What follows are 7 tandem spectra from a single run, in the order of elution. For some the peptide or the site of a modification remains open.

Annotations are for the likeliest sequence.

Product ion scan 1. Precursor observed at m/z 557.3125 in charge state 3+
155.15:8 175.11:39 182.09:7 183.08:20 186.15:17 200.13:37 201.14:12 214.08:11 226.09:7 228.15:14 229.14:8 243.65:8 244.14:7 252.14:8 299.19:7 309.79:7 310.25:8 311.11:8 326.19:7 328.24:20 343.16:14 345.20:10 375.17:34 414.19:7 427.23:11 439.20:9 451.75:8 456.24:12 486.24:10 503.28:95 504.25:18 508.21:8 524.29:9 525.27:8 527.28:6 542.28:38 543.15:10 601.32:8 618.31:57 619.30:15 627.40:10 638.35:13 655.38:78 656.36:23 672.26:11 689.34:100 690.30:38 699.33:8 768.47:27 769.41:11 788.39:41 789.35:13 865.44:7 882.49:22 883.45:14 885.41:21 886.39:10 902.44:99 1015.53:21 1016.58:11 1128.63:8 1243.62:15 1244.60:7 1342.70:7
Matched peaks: a2 = 186.15; b2 = 214.08; a3 = 299.19; b3-NH3 = 310.25; y7²⁺ = 451.75; y4-H2O = 527.28; y11²⁺ = 672.26; b12-H2O²⁺ or b12-NH3²⁺ = 689.34; b7 = 768.47; b7 isotope = 769.41; y7 = 902.44
Suggested sequence: NVIVADRIDERLEK, probability 50% / EAVNQVIALLDSGALR via the M+1 peak, probability 10%

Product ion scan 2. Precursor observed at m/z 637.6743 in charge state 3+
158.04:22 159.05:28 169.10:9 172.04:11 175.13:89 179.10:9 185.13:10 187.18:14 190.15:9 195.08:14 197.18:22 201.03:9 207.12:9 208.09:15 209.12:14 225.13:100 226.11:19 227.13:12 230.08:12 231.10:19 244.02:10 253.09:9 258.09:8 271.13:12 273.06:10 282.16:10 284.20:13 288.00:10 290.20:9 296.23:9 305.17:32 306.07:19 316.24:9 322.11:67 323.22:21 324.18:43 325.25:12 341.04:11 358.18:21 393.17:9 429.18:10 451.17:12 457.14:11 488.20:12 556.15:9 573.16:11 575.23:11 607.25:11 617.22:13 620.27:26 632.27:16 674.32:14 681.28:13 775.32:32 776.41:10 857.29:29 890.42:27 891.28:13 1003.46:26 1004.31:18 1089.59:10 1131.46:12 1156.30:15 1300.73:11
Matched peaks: y1-NH3 = 158.04; immonium W = 159.05; y1 = 175.13; a2 = 197.18; b2-H2O = 207.12; b2 = 225.13; y2-NH3 = 273.06; b5²⁺ = 284.20; y2 = 290.20; a3 = 296.23; b3 = 324.18; y6 = 674.32; b6 = 681.28; y7 = 775.32; y7 isotope = 776.41; y8 = 890.42; y8 isotope = 891.28; y9 = 1003.46; y9 isotope = 1004.31
Suggested sequence: SHVWGNVKLDTTGLIDR, probability 99%
Matched intensity: 44%

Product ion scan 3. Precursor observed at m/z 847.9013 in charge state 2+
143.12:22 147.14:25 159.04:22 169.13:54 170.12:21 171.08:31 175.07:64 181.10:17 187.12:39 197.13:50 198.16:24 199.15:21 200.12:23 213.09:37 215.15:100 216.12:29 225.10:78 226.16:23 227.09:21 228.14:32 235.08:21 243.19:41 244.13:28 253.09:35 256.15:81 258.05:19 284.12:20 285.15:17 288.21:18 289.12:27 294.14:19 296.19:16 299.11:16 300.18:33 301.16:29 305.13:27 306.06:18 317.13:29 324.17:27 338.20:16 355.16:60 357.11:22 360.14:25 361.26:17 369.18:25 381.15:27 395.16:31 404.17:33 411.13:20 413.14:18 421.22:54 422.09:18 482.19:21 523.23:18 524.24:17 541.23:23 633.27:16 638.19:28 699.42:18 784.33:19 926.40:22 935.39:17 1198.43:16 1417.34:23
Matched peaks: y1 = 175.07; a2 = 197.13; b2 = 225.10; y2-H2O = 256.15; y3 = 421.22; y5 = 633.27
Suggested sequence: HSQSYMQSLPDFVR, probability 90%
Matched intensity: 18%

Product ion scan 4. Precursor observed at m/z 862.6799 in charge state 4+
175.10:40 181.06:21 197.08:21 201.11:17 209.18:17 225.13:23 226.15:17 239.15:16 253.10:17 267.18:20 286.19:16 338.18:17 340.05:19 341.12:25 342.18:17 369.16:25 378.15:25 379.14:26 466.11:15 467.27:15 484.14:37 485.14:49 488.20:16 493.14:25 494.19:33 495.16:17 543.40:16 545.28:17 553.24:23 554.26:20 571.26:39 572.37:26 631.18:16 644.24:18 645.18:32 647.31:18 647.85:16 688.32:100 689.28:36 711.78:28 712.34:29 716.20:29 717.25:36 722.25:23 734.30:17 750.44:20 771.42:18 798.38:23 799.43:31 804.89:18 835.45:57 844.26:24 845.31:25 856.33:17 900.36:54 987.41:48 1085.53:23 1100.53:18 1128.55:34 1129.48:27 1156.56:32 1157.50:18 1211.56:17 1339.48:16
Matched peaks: y1 = 175.10; b2-NH3 or y4²⁺ = 253.10; b5²⁺ or y2-NH3 = 286.19; y9²⁺ = 494.19; b10²⁺ or a5 = 543.40; b5-H2O = 553.24; b5 = 571.26; b12²⁺ = 647.31; y6 = 688.32; y6 isotope = 689.28; b13²⁺ = 711.78; a7 = 771.42; b7 = 799.43; b14²⁺ = 804.89; b8 = 856.33; y8 = 900.36; y9 = 987.41; b10 = 1085.53; y10 = 1100.53; a11 = 1128.55; b11 = 1156.56; b11 isotope = 1157.50; y11-NH3 = 1211.56
Suggested sequence: RLSLTPMGTQAHEWFQAHQQISPDLANSQR, probability 90%
Matched intensity: 42%

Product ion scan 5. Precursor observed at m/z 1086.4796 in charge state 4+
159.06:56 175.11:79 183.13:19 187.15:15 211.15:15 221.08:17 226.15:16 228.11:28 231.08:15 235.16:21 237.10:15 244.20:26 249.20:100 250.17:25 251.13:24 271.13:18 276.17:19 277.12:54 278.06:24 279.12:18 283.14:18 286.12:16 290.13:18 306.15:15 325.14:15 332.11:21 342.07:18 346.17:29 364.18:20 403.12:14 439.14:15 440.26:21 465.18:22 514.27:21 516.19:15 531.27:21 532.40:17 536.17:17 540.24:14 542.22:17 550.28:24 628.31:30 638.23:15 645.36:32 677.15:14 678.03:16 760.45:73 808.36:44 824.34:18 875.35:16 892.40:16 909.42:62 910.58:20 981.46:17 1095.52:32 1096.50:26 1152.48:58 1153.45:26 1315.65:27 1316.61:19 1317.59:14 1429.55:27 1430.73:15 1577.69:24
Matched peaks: immonium W = 159.06; y1 = 175.11; a2 = 249.20; b2 = 277.12; y2 = 290.13; y3 = 403.12; b3 = 440.26; y4-NH3 = 514.27; y4 = 531.27; b9²⁺ = 540.24; y5-NH3 = 628.31; y5 = 645.36; y6 = 808.36; y7-NH3 = 892.40; y7 = 909.42; y7 isotope = 910.58; b8 = 981.46; y8 = 1095.52; y8 isotope = 1096.50; y9 = 1152.48; y9 isotope = 1153.45; y10 = 1315.65
Suggested sequence: YLYSMGEHPSTSDQDNSFKTDDFTFNYGWTYNKLDR, probability 90%
Matched intensity: 48%

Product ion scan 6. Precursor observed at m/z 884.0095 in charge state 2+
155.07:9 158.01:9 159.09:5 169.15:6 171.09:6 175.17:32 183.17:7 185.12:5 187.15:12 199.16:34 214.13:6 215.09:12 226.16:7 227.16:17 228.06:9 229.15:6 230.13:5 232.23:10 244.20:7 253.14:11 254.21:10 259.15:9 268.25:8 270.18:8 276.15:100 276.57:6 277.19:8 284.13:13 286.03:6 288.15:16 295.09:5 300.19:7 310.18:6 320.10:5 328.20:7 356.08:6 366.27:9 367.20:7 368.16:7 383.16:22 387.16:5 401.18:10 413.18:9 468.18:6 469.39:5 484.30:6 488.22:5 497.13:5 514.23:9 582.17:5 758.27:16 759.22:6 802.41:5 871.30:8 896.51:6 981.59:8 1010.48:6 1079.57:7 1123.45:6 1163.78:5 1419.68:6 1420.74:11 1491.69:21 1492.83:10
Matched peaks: y1-NH3 = 158.01; y1 = 175.17; a2 = 199.16; b2 = 227.16; y2-NH3 = 259.15; y2 = 276.15; b3 = 284.13; b4 = 413.18; y4-NH3 = 488.22; b5 = 514.23; y7 = 758.27; y7 isotope = 759.22; y8 = 871.30; b8 = 896.51; a9 = 981.59; y9-NH3 = 1010.48; b11 = 1163.78; b14 = 1491.69; b14 isotope = 1492.83
Suggested sequence: LLGETLLRLPGVNDTR, probability 99%
Matched intensity: 48%

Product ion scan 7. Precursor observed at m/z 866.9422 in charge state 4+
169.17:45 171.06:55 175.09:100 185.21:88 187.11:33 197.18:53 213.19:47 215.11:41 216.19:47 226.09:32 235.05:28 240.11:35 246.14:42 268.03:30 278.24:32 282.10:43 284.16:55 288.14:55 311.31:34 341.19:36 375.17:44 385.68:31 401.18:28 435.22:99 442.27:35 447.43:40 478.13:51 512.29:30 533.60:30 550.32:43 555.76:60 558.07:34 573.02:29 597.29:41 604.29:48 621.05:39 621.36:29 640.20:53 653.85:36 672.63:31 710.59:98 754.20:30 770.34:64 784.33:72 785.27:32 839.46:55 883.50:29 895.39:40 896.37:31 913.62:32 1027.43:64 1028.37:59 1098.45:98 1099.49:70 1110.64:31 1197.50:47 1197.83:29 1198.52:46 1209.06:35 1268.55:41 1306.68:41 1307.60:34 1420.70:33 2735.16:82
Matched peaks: b3²⁺ = 171.06; y1 = 175.09; a2 = 185.21; b2 = 213.19; y2 = 288.14; y5²⁺ = 311.31; b3 = 341.19; b6²⁺ = 385.68; y3 = 435.22; b7²⁺ or a4 = 442.27; y4 = 550.32; b9²⁺ = 555.76; b10²⁺ or y5-NH3 = 604.29; y5 = 621.36; b11²⁺ = 653.85; b12²⁺ = 710.59; b6 = 770.34; y6 = 784.33; y6 isotope = 785.27; b7 = 883.50; y7-NH3 = 895.39; y8 = 1027.43; y9 = 1098.45; y9 isotope = 1099.49; b9 = 1110.64; y10 = 1197.50; y11 = 1268.55; b11 = 1306.68; b11 isotope = 1307.60
Suggested sequence: LVKEYHLLNPVIVDC[Carbamidomethyl]TSSQAVADQYADFLR, probability 99%
Matched intensity: 53%

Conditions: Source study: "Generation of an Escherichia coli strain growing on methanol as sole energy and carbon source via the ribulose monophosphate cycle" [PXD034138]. Sample: Escherichia coli. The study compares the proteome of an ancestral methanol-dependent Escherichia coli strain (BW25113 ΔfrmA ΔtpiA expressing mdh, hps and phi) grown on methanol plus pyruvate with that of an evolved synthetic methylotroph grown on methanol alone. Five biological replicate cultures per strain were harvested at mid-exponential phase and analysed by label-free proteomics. Sample conditions: material: cells. Protein cleavage by trypsin. The data come from Orbitrap Fusion Lumos. Fragment tolerance: 0.5 m/z.